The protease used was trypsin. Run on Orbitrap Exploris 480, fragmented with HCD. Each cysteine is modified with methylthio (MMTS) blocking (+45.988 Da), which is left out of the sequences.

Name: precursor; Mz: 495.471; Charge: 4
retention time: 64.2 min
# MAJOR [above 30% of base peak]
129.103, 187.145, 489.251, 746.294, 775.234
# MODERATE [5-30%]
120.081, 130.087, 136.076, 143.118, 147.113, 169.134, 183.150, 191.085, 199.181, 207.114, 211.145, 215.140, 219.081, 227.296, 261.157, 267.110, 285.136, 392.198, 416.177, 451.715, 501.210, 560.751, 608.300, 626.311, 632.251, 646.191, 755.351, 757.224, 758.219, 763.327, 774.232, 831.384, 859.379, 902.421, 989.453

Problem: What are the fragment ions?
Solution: 147.113 is y1 +K | 261.157 is y2 +N | 392.198 is y3 +M | 489.251 is y4 +P | 626.311 is y5 +H | 755.351 is y6 +E | 902.421 is y7 +F | 451.715 is y7(2+) | 989.453 is y8 +S | 560.751 is y9(2+) +M | 416.177 is b3 +MFH | 632.251 is b5 +SE | 746.294 is b7 +GG | 859.379 is b8 +L | 129.103 is y1-H2O | 130.087 is y1-NH3 | 831.384 is a8 | 191.085 is int MS-CO | 219.081 is int MS | 267.110 is int EH | 285.136 is int FH | 501.210 is int FHSE | 120.081 is imm F

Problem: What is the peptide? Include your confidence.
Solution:
* MFHSEGGLMSFEHPMNK 0.99